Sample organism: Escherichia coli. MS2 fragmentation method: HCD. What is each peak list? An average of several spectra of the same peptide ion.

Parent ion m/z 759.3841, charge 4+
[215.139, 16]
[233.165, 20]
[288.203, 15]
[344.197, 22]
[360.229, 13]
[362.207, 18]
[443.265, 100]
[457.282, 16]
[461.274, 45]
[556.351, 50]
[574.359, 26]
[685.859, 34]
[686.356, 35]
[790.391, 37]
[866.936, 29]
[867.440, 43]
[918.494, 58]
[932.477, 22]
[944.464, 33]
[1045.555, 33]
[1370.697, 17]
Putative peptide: VVFC[Carbamidomethyl]GINPGLSSAGTGFPFAHPANRFWK, 0.60 or something unlisted, 0.40
Explained peaks:
y7: 918.494
y11: 1370.697
y11 2+: 685.859
y15 2+: 866.936
b7: 790.391
b9: 944.464
y11 2+ isotope: 686.356
y15 2+ isotope: 867.440